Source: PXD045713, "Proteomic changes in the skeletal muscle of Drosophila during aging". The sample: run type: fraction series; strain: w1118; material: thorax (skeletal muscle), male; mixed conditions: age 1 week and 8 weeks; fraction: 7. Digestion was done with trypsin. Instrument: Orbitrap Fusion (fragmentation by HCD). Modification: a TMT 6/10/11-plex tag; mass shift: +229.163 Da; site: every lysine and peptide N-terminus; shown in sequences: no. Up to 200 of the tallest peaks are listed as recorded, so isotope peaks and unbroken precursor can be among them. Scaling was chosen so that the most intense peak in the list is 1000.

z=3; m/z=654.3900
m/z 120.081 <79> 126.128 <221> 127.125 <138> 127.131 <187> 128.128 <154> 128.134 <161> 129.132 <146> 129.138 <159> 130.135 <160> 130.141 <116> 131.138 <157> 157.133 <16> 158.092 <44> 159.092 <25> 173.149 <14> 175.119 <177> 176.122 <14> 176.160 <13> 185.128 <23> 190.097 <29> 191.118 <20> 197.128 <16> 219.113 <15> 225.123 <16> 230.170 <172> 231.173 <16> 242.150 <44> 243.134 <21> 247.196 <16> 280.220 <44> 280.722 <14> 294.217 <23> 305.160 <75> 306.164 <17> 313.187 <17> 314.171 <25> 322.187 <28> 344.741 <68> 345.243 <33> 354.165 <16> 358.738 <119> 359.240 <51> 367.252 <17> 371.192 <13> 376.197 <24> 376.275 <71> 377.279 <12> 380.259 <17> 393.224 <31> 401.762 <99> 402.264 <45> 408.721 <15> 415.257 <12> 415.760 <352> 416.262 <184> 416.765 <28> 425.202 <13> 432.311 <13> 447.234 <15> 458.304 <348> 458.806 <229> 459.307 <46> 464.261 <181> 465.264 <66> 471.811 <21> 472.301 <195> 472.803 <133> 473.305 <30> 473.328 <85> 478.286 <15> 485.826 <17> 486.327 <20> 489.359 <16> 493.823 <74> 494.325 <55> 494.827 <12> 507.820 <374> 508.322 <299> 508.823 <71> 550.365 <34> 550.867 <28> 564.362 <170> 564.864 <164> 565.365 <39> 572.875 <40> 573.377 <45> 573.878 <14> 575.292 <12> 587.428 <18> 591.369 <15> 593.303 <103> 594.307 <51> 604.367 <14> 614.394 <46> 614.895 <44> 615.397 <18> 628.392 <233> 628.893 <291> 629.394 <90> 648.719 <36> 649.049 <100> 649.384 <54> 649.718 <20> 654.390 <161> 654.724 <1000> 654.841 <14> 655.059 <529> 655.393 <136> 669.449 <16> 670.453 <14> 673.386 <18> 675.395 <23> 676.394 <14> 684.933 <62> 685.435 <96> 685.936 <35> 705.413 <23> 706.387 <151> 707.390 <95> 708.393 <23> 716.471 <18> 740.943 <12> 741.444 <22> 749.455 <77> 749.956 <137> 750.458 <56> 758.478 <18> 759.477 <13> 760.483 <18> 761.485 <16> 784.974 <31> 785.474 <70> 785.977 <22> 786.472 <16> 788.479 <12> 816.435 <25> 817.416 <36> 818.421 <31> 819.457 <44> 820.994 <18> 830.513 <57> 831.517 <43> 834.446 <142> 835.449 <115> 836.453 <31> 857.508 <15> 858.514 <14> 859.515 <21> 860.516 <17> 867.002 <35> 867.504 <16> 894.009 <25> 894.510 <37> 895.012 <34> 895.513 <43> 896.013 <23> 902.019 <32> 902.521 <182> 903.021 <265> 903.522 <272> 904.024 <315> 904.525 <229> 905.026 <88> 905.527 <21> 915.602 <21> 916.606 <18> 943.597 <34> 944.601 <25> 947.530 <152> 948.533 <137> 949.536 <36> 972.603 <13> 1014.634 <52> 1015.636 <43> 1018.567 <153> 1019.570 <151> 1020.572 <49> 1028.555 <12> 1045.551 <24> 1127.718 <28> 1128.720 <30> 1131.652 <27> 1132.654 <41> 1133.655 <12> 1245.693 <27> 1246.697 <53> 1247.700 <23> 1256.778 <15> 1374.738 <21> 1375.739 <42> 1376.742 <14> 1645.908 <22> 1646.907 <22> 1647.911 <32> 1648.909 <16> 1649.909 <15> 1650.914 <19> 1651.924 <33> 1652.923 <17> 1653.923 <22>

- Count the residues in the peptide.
  13 residues long.

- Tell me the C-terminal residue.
  R = arginine.

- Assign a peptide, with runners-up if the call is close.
  KENIALQLEAAFR
How sure: 0.99
Alternative assignments: n/a

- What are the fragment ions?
  b5^2 507.820
b3^2 415.760
b5^2 isotope 508.322
b7^2 isotope 628.893
b7^2 628.392
reporter ion 126.128
b4^2 472.301
reporter ion 127.131
b3^2 isotope 416.262
y4 464.261
y1 175.119
whole tag 230.170
b6^2 564.362
b6^2 isotope 564.864
precursor^3 654.390
reporter ion 128.134
reporter ion 130.135
reporter ion 129.138
reporter ion 131.138
reporter ion 128.128
y9 1018.567
y8 947.530
y9 isotope 1019.570
y6 706.387
reporter ion 129.132
y7 834.446
reporter ion 127.125
b9^2 isotope 749.956
y8 isotope 948.533
b4^2 isotope 472.803
b2^2 358.738
reporter ion 130.141
y7 isotope 835.449
y5 593.303
b8^2 isotope 685.435
y6 isotope 707.390
b7^2 2nd isotope 629.394
imm(F) 120.081
b9^2 749.455
y2-NH3 305.160
b5^2 2nd isotope 508.823
y4 isotope 465.264
b8^2 684.933
b3 830.513
b9^2 2nd isotope 750.458
b5 1014.634
y5 isotope 594.307
b2^2 isotope 359.240
y9 2nd isotope 1020.572
int. LQ 242.150
y1-NH3 158.092
b5 isotope 1015.636
b3 isotope 831.517
b6^2 2nd isotope 565.365
y7-NH3 817.416
precursor-NH3^3 648.719
y8 2nd isotope 949.536
b8^2 2nd isotope 685.936
b4 943.597
y7-NH3 isotope 818.421
b10^2 784.974
y7 2nd isotope 836.453
y3 393.224
b4^2 2nd isotope 473.305
b6 isotope 1128.720
y2 322.187
b3^2 2nd isotope 416.765
b6 1127.718
y11 1245.693
y10 1131.652
y7-H2O 816.435
b4 isotope 944.601
int. LEA 314.171
y3-NH3 376.197
b1^2 294.217
y6 2nd isotope 708.393
int. IA 185.128
int. LE 243.134
y12 1374.738
a4 915.602
int. AF-CO 191.118
b1 587.428
a4 isotope 916.606
b2 716.471
y2-NH3 isotope 306.164
int. ALQ 313.187
int. IA-CO 157.133
whole tag isotope 231.173
int. LE-H2O 225.123
y7-H2O^2 408.721
int. AF 219.113
y4-NH3 447.234
y1 isotope 176.122
int. QLE 371.192
y5-H2O 575.292
b9-NH3^2 740.943

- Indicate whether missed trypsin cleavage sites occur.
  missed=1; after K1.

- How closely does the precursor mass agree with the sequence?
  The error is -1.5 ppm, given a calculated m/z of 654.3910.

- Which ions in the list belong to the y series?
  y1, y2, y3, y4, y5, y6, y7, y8, y9, y10, y11 and y12.